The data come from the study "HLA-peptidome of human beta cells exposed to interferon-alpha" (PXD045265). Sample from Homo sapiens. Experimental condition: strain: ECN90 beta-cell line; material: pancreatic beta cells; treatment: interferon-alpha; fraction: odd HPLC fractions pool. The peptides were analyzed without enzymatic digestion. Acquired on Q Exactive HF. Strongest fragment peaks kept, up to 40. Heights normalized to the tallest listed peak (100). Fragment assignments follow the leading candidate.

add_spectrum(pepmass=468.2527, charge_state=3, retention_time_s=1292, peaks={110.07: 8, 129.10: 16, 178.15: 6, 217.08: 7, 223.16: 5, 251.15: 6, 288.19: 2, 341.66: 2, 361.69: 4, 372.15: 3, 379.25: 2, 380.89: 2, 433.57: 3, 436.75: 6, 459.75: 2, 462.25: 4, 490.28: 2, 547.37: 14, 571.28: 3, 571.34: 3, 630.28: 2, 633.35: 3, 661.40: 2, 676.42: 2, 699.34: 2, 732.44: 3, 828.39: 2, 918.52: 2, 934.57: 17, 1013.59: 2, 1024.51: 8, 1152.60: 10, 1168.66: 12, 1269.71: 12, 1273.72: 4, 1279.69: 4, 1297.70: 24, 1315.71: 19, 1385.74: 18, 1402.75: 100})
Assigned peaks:
- y3+ +HES, 372.15
- y5+ +KA, 571.28
- y6+ +Q, 699.34
- y7+ +E, 828.39
- y9+ +PV, 1024.51
- y10+ +K, 1152.60
- y11++ +L, 633.35
- b2+ +HL, 251.15
- b3+ +K, 379.25
- b5++ +PV, 288.19
- b10+, 1168.66
- b11+ +E, 1297.70
- y2-H2O+, 217.08
- y6-NH3++, 341.66
- b9-H2O+, 1013.59
- b11-H2O+, 1279.69
- a2+, 223.16
- a11+, 1269.71
- p-H2O+++, 462.25
- p+, 1402.75
- imm H, 110.07
Call: HLKPVEQKAHES
Estimated probability: 99%
Also possible: n/a
PTMs: none
Formula: C61H99N19O19
Theoretical neutral mass: 1401.7365 Da
Backbone bonds with an ion: 9 of 11
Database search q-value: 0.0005
Protein match: Large ribosomal subunit protein uL30m (MRPL30, Q8TCC3)
Location: 150-161
Measured neutral mass: 1401.736 Da
Order not fixed by the main ion series: P4-V5, K8-A9